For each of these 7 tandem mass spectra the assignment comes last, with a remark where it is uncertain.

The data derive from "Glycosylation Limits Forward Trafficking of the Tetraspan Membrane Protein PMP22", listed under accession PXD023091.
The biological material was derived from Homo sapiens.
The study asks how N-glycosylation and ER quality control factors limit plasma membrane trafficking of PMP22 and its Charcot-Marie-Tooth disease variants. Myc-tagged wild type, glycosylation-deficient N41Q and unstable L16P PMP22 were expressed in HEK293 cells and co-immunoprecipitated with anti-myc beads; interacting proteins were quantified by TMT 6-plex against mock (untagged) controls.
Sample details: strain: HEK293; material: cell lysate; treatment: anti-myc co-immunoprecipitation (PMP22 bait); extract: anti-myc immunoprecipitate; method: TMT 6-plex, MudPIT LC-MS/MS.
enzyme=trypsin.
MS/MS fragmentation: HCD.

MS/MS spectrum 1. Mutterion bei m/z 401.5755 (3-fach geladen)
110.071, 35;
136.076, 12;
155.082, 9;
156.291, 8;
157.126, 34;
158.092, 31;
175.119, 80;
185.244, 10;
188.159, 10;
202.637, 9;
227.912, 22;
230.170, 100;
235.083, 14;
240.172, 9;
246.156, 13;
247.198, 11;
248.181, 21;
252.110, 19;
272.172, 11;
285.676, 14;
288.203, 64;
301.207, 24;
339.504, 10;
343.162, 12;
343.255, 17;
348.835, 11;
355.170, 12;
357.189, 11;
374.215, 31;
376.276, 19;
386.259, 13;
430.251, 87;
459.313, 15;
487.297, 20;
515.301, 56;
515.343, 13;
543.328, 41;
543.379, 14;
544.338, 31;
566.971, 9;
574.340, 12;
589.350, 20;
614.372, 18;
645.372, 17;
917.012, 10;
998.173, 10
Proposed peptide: (tmt)-AELATLQAR with an M+1 precursor (0.99)
Cleavages seen: 7 of 8; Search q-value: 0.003; Protein match: Centrosomal protein of 131 kDa (CEP131, Q9UPN4); Order not shown by the fragments: L3-A4
Annotated peaks:
110.071, 35 <?>;
136.076, 12 <?>;
155.082, 9 <?>;
156.291, 8 <?>;
157.126, 34 <?>;
158.092, 31 <y1-NH3>;
175.119, 80 <y1>;
185.244, 10 <?>;
188.159, 10 <?>;
202.637, 9 <?>;
227.912, 22 <?>;
230.170, 100 <whole tag>;
235.083, 14 <?>;
240.172, 9 <?>;
246.156, 13 <y2>;
247.198, 11 <?>;
248.181, 21 <?>;
252.110, 19 <?>;
272.172, 11 <?>;
285.676, 14 <?>;
288.203, 64 <?>;
301.207, 24 <b1>;
339.504, 10 <?>;
343.162, 12 <?>;
343.255, 17 <?>;
348.835, 11 <?>;
355.170, 12 <?>;
357.189, 11 <y3-NH3>;
374.215, 31 <y3>;
376.276, 19 <?>;
386.259, 13 <?>;
430.251, 87 <b2>;
459.313, 15 <?>;
487.297, 20 <y4>;
515.301, 56 <?>;
515.343, 13 <a3>;
543.328, 41 <?>;
543.379, 14 <?>;
544.338, 31 <?>;
566.971, 9 <?>;
574.340, 12 <?>;
589.350, 20 <?>;
614.372, 18 <b4>;
645.372, 17 <?>;
917.012, 10 <?>;
998.173, 10 <?>

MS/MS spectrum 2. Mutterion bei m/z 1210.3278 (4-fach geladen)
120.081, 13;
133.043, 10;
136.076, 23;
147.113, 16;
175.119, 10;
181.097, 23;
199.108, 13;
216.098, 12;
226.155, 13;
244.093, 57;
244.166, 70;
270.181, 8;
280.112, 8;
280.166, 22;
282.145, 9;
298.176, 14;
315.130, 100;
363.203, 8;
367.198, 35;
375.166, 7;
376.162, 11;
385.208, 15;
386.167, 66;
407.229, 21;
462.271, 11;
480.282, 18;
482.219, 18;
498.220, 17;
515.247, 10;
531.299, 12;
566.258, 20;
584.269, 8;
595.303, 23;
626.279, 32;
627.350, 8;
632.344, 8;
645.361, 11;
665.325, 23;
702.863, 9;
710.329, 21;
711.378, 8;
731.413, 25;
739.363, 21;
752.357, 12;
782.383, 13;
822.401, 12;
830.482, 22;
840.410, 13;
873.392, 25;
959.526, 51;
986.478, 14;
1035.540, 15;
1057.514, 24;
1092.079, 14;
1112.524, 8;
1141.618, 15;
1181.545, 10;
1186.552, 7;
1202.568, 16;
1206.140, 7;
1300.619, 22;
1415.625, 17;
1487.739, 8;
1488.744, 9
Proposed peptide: (tmt)-VSDTVVEPYNATLSIHQLVENTDETYC(cam)IDNEALYDIC(cam)FR with an M+2 precursor (0.85)
Cleavages seen: 14 of 38; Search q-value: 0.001; Protein match: Tubulin beta-3 chain (TUBB3, Q13509); Order not shown by the fragments: V1-D3, P8-I28, D29-N30, C37-F38
Annotated peaks:
120.081, 13 <Imm-F>;
133.043, 10 <Imm-C(cam)>;
136.076, 23 <Imm-Y>;
147.113, 16 <?>;
175.119, 10 <y1>;
181.097, 23 <?>;
199.108, 13 <?>;
216.098, 12 <?>;
226.155, 13 <?>;
244.093, 57 <?>;
244.166, 70 <?>;
270.181, 8 <?>;
280.112, 8 <?>;
280.166, 22 <?>;
282.145, 9 <?>;
298.176, 14 <?>;
315.130, 100 <int. NEA>;
363.203, 8 <?>;
367.198, 35 <?>;
375.166, 7 <int. PYN>;
376.162, 11 <?>;
385.208, 15 <?>;
386.167, 66 <?>;
407.229, 21 <?>;
462.271, 11 <?>;
480.282, 18 <?>;
482.219, 18 <y3>;
498.220, 17 <?>;
515.247, 10 <?>;
531.299, 12 <b3>;
566.258, 20 <?>;
584.269, 8 <?>;
595.303, 23 <y4>;
626.279, 32 <?>;
627.350, 8 <?>;
632.344, 8 <b4>;
645.361, 11 <?>;
665.325, 23 <?>;
702.863, 9 <?>;
710.329, 21 <y5>;
711.378, 8 <?>;
731.413, 25 <b5>;
739.363, 21 <?>;
752.357, 12 <?>;
782.383, 13 <?>;
822.401, 12 <?>;
830.482, 22 <b6>;
840.410, 13 <?>;
873.392, 25 <y6>;
959.526, 51 <b7>;
986.478, 14 <y7>;
1035.540, 15 <?>;
1057.514, 24 <y8>;
1092.079, 14 <?>;
1112.524, 8 <?>;
1141.618, 15 <?>;
1181.545, 10 <?>;
1186.552, 7 <y9>;
1202.568, 16 <?>;
1206.140, 7 <?>;
1300.619, 22 <?>;
1415.625, 17 <y11>;
1487.739, 8 <?>;
1488.744, 9 <b12-NH3>

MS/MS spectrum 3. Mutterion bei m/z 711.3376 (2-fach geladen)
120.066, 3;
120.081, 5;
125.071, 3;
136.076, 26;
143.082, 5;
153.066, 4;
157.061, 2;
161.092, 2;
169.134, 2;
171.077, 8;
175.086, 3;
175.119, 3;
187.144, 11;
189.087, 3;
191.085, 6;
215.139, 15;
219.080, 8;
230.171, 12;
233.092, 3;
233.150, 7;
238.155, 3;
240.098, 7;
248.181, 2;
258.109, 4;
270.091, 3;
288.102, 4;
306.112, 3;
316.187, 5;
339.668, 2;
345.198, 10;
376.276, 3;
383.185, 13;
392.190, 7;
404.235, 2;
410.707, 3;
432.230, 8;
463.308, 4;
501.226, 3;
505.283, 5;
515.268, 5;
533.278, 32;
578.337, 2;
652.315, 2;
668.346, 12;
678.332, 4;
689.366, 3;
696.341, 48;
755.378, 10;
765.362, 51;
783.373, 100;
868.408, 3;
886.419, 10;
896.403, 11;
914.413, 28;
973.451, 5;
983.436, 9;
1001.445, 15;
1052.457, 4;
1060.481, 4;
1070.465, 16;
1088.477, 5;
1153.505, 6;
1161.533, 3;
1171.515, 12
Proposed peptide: (tmt)-DSTYSMSSTLT (0.99)
Cleavages seen: 10 of 10; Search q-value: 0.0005; Specificity: one end was not made by the enzyme; Order not shown by the fragments: none
Annotated peaks:
120.066, 3 <y1>;
120.081, 5 <?>;
125.071, 3 <?>;
136.076, 26 <Imm-Y>;
143.082, 5 <?>;
153.066, 4 <?>;
157.061, 2 <?>;
161.092, 2 <int. ST-CO>;
169.134, 2 <?>;
171.077, 8 <int. ST-H2O>;
175.086, 3 <?>;
175.119, 3 <?>;
187.144, 11 <?>;
189.087, 3 <int. ST>;
191.085, 6 <int. SM-CO>;
215.139, 15 <y2-H2O>;
219.080, 8 <int. SM>;
230.171, 12 <whole tag>;
233.092, 3 <?>;
233.150, 7 <y2>;
238.155, 3 <?>;
240.098, 7 <?>;
248.181, 2 <?>;
258.109, 4 <?>;
270.091, 3 <?>;
288.102, 4 <int. SMS-H2O>;
306.112, 3 <int. SMS>;
316.187, 5 <y3-H2O>;
339.668, 2 <?>;
345.198, 10 <b1>;
376.276, 3 <?>;
383.185, 13 <?>;
392.190, 7 <?>;
404.235, 2 <a2>;
410.707, 3 <?>;
432.230, 8 <b2>;
463.308, 4 <?>;
501.226, 3 <?>;
505.283, 5 <a3>;
515.268, 5 <b3-H2O>;
533.278, 32 <b3>;
578.337, 2 <?>;
652.315, 2 <?>;
668.346, 12 <a4>;
678.332, 4 <b4-H2O>;
689.366, 3 <?>;
696.341, 48 <b4>;
755.378, 10 <a5>;
765.362, 51 <b5-H2O>;
783.373, 100 <b5>;
868.408, 3 <?>;
886.419, 10 <a6>;
896.403, 11 <b6-H2O>;
914.413, 28 <b6>;
973.451, 5 <a7>;
983.436, 9 <b7-H2O>;
1001.445, 15 <b7>;
1052.457, 4 <?>;
1060.481, 4 <a8>;
1070.465, 16 <b8-H2O>;
1088.477, 5 <b8>;
1153.505, 6 <?>;
1161.533, 3 <?>;
1171.515, 12 <b9-H2O>

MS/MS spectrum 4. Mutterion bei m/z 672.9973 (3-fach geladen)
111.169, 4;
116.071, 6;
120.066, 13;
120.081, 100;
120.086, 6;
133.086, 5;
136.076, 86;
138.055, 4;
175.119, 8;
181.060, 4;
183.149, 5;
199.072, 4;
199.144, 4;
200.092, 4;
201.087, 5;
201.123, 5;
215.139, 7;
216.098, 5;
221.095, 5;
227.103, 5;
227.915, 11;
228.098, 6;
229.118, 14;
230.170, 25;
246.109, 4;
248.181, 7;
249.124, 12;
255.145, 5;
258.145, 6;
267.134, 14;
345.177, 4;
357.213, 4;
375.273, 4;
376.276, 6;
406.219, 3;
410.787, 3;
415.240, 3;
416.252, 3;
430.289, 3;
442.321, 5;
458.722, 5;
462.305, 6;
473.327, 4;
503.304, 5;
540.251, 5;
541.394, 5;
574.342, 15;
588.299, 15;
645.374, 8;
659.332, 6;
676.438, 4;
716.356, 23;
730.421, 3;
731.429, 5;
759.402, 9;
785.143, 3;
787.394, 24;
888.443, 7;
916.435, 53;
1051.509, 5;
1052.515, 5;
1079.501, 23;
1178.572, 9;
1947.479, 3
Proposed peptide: (tmt)-WGDAGAEYVVESTGVFT (0.99)
Cleavages seen: 10 of 16; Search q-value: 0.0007; Protein match: Glyceraldehyde-3-phosphate dehydrogenase (GAPDH, P04406); Specificity: one end was not made by the enzyme; Order not shown by the fragments: G2-D3, V10-V15
Annotated peaks:
111.169, 4 <?>;
116.071, 6 <?>;
120.066, 13 <y1>;
120.081, 100 <Imm-F>;
120.086, 6 <?>;
133.086, 5 <?>;
136.076, 86 <Imm-Y>;
138.055, 4 <?>;
175.119, 8 <?>;
181.060, 4 <?>;
183.149, 5 <?>;
199.072, 4 <?>;
199.144, 4 <int. VV>;
200.092, 4 <?>;
201.087, 5 <int. AE>;
201.123, 5 <int. VE-CO>;
215.139, 7 <?>;
216.098, 5 <?>;
221.095, 5 <?>;
227.103, 5 <?>;
227.915, 11 <?>;
228.098, 6 <int. STG-H2O>;
229.118, 14 <int. VE>;
230.170, 25 <whole tag>;
246.109, 4 <int. STG>;
248.181, 7 <?>;
249.124, 12 <y2-H2O>;
255.145, 5 <?>;
258.145, 6 <int. TGV>;
267.134, 14 <y2>;
345.177, 4 <int. STGV>;
357.213, 4 <?>;
375.273, 4 <?>;
376.276, 6 <?>;
406.219, 3 <?>;
410.787, 3 <?>;
415.240, 3 <?>;
416.252, 3 <b1>;
430.289, 3 <?>;
442.321, 5 <?>;
458.722, 5 <?>;
462.305, 6 <?>;
473.327, 4 <?>;
503.304, 5 <?>;
540.251, 5 <?>;
541.394, 5 <?>;
574.342, 15 <?>;
588.299, 15 <b3>;
645.374, 8 <?>;
659.332, 6 <b4>;
676.438, 4 <?>;
716.356, 23 <b5>;
730.421, 3 <?>;
731.429, 5 <?>;
759.402, 9 <a6>;
785.143, 3 <?>;
787.394, 24 <b6>;
888.443, 7 <a7>;
916.435, 53 <b7>;
1051.509, 5 <a8>;
1052.515, 5 <a8 M+1>;
1079.501, 23 <b8>;
1178.572, 9 <b9>;
1947.479, 3 <?>

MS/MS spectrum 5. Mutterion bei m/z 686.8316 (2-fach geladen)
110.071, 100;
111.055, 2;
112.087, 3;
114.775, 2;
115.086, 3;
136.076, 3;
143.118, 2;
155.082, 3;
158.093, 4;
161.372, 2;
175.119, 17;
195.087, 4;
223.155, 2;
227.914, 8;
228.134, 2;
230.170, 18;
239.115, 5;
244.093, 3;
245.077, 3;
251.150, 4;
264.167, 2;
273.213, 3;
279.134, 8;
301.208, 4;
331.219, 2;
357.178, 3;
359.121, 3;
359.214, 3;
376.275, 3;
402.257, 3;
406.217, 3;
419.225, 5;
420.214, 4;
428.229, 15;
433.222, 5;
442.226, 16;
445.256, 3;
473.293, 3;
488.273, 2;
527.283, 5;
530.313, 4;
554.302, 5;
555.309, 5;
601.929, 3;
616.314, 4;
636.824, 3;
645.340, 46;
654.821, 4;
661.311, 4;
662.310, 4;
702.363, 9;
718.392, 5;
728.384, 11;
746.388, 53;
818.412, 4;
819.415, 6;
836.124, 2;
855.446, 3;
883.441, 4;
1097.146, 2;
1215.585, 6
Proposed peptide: (tmt)-ATAGDTHLGGED (0.99)
Cleavages seen: 8 of 11; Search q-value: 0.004; Specificity: one end was not made by the enzyme; Order not shown by the fragments: L8-G9, G10-D12
Annotated peaks:
110.071, 100 <Imm-H>;
111.055, 2 <?>;
112.087, 3 <?>;
114.775, 2 <?>;
115.086, 3 <?>;
136.076, 3 <?>;
143.118, 2 <?>;
155.082, 3 <?>;
158.093, 4 <?>;
161.372, 2 <?>;
175.119, 17 <?>;
195.087, 4 <?>;
223.155, 2 <int. HL-CO>;
227.914, 8 <?>;
228.134, 2 <int. LGG>;
230.170, 18 <whole tag>;
239.115, 5 <int. TH>;
244.093, 3 <int. AGD>;
245.077, 3 <y2-H2O>;
251.150, 4 <int. HL>;
264.167, 2 <?>;
273.213, 3 <a1>;
279.134, 8 <?>;
301.208, 4 <b1>;
331.219, 2 <?>;
357.178, 3 <int. LGGE>;
359.121, 3 <y4-H2O>;
359.214, 3 <?>;
376.275, 3 <?>;
402.257, 3 <b2>;
406.217, 3 <?>;
419.225, 5 <?>;
420.214, 4 <?>;
428.229, 15 <?>;
433.222, 5 <b7-H2O 2+>;
442.226, 16 <b7 2+>;
445.256, 3 <?>;
473.293, 3 <b3>;
488.273, 2 <?>;
527.283, 5 <b9 2+>;
530.313, 4 <b4>;
554.302, 5 <?>;
555.309, 5 <?>;
601.929, 3 <?>;
616.314, 4 <?>;
636.824, 3 <?>;
645.340, 46 <b5>;
654.821, 4 <?>;
661.311, 4 <?>;
662.310, 4 <?>;
702.363, 9 <?>;
718.392, 5 <a6>;
728.384, 11 <b6-H2O>;
746.388, 53 <b6>;
818.412, 4 <?>;
819.415, 6 <?>;
836.124, 2 <?>;
855.446, 3 <?>;
883.441, 4 <b7>;
1097.146, 2 <?>;
1215.585, 6 <?>

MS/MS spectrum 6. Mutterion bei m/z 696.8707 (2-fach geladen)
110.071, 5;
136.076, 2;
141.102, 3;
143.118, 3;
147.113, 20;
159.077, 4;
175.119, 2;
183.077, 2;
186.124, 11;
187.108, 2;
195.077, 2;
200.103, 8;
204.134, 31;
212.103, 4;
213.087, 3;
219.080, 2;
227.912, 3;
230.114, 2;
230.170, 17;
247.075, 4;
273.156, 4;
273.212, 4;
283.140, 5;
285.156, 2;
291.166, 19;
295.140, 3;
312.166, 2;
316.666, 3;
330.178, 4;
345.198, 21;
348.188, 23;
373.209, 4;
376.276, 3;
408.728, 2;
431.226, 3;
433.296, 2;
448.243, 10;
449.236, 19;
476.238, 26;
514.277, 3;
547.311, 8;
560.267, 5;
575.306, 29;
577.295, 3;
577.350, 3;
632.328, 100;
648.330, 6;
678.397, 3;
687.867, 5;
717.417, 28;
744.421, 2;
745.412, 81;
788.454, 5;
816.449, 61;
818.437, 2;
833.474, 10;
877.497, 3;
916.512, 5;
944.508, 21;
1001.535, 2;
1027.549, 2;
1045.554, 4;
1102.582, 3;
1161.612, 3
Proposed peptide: DMVGIAQTGSGK(tmt) (0.60)
Annotated peaks:
110.071, 5 <?>;
136.076, 2 <?>;
141.102, 3 <?>;
143.118, 3 <?>;
147.113, 20 <?>;
159.077, 4 <?>;
175.119, 2 <?>;
183.077, 2 <?>;
186.124, 11 <?>;
187.108, 2 <?>;
195.077, 2 <?>;
200.103, 8 <?>;
204.134, 31 <?>;
212.103, 4 <?>;
213.087, 3 <?>;
219.080, 2 <a2>;
227.912, 3 <?>;
230.114, 2 <?>;
230.170, 17 <whole tag>;
247.075, 4 <b2>;
273.156, 4 <?>;
273.212, 4 <?>;
283.140, 5 <?>;
285.156, 2 <?>;
291.166, 19 <?>;
295.140, 3 <?>;
312.166, 2 <?>;
316.666, 3 <?>;
330.178, 4 <?>;
345.198, 21 <?>;
348.188, 23 <?>;
373.209, 4 <?>;
376.276, 3 <y1>;
408.728, 2 <?>;
431.226, 3 <?>;
433.296, 2 <y2>;
448.243, 10 <?>;
449.236, 19 <?>;
476.238, 26 <?>;
514.277, 3 <?>;
547.311, 8 <?>;
560.267, 5 <?>;
575.306, 29 <?>;
577.295, 3 <?>;
577.350, 3 <y4>;
632.328, 100 <?>;
648.330, 6 <?>;
678.397, 3 <y5>;
687.867, 5 <prec-H2O 2+>;
717.417, 28 <?>;
744.421, 2 <?>;
745.412, 81 <?>;
788.454, 5 <?>;
816.449, 61 <?>;
818.437, 2 <?>;
833.474, 10 <?>;
877.497, 3 <y7>;
916.512, 5 <?>;
944.508, 21 <?>;
1001.535, 2 <?>;
1027.549, 2 <?>;
1045.554, 4 <?>;
1102.582, 3 <?>;
1161.612, 3 <?>

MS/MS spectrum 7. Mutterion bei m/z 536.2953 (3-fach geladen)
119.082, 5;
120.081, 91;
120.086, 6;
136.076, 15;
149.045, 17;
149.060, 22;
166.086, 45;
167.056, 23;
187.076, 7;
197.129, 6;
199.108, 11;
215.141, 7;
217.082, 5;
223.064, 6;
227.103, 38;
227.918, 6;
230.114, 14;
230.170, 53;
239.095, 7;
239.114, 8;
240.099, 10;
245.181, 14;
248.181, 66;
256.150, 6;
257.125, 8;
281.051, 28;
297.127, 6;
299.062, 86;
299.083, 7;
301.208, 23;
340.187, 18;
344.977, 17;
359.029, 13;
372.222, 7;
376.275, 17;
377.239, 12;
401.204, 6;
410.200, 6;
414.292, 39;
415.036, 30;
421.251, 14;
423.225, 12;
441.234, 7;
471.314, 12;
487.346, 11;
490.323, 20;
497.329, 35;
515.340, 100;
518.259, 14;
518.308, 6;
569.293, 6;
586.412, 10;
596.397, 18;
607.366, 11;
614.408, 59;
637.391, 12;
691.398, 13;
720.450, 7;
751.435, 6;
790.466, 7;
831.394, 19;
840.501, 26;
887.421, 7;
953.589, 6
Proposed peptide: (tmt)-ALTVPELTQQMF (0.99)
Cleavages seen: 8 of 11; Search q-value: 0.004; Specificity: one end was not made by the enzyme; Order not shown by the fragments: P5-E6, T8-Q10
Annotated peaks:
119.082, 5 <?>;
120.081, 91 <Imm-F>;
120.086, 6 <?>;
136.076, 15 <?>;
149.045, 17 <?>;
149.060, 22 <?>;
166.086, 45 <y1>;
167.056, 23 <?>;
187.076, 7 <?>;
197.129, 6 <?>;
199.108, 11 <?>;
215.141, 7 <?>;
217.082, 5 <?>;
223.064, 6 <?>;
227.103, 38 <?>;
227.918, 6 <?>;
230.114, 14 <?>;
230.170, 53 <whole tag>;
239.095, 7 <?>;
239.114, 8 <?>;
240.099, 10 <?>;
245.181, 14 <?>;
248.181, 66 <?>;
256.150, 6 <?>;
257.125, 8 <?>;
281.051, 28 <?>;
297.127, 6 <y2>;
299.062, 86 <?>;
299.083, 7 <?>;
301.208, 23 <b1>;
340.187, 18 <int. PEL>;
344.977, 17 <?>;
359.029, 13 <?>;
372.222, 7 <?>;
376.275, 17 <?>;
377.239, 12 <?>;
401.204, 6 <?>;
410.200, 6 <?>;
414.292, 39 <b2>;
415.036, 30 <?>;
421.251, 14 <?>;
423.225, 12 <?>;
441.234, 7 <int. PELT>;
471.314, 12 <?>;
487.346, 11 <a3>;
490.323, 20 <?>;
497.329, 35 <b3-H2O>;
515.340, 100 <b3>;
518.259, 14 <?>;
518.308, 6 <?>;
569.293, 6 <int. PELTQ>;
586.412, 10 <a4>;
596.397, 18 <b4-H2O>;
607.366, 11 <?>;
614.408, 59 <b4>;
637.391, 12 <?>;
691.398, 13 <?>;
720.450, 7 <?>;
751.435, 6 <?>;
790.466, 7 <?>;
831.394, 19 <?>;
840.501, 26 <b6>;
887.421, 7 <?>;
953.589, 6 <b7>